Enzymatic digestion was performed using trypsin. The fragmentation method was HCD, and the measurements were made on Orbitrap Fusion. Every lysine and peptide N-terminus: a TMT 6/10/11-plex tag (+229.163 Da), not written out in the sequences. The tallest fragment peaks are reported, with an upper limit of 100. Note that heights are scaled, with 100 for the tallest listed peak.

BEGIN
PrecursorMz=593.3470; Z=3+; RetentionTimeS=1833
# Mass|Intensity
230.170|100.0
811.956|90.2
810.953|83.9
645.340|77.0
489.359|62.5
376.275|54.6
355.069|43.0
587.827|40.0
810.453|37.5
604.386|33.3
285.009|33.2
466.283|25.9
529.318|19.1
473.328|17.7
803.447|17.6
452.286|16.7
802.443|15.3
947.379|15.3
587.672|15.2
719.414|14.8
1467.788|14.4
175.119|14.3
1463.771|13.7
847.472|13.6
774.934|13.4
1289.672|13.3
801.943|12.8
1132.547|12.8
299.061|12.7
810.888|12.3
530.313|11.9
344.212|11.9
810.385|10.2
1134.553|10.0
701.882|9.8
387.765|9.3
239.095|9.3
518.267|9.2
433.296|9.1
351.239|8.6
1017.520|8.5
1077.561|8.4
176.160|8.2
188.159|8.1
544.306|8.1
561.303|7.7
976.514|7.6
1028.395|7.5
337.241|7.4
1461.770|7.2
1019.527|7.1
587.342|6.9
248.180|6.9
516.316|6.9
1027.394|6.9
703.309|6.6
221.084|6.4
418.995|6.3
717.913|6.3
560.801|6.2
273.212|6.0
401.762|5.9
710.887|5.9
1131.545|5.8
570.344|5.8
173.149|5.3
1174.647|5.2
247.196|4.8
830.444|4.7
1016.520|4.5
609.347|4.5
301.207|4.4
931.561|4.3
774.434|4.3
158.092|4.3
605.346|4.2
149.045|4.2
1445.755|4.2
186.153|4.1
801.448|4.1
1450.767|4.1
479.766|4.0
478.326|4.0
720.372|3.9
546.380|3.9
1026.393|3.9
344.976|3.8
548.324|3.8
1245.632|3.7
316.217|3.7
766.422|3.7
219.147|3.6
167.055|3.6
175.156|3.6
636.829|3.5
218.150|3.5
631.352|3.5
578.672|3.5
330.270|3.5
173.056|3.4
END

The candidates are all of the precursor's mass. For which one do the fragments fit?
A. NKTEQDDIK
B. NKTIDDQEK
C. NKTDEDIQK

Choice A (NKTEQDDIK).

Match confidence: confident, 99%
Fragment assignments:
- 376.275: y1
- 489.359: y2
- 604.386: y3
- 719.414: y4
- 847.472: y5
- 976.514: y6
- 1077.561: y7
- 717.913: y8²⁺
- 344.212: b1
- 351.239: b2²⁺
- 401.762: b3²⁺
- 931.561: b4
- 466.283: b4²⁺
- 530.313: b5²⁺
- 1174.647: b6
- 587.827: b6²⁺
- 1289.672: b7
- 645.340: b7²⁺
- 701.882: b8²⁺
- 830.444: y5-NH3
- 636.829: b7-NH3²⁺
- 316.217: a1
- 587.342: precursor-H2O³⁺
- 587.672: precursor-NH3³⁺
- 230.170: tag ion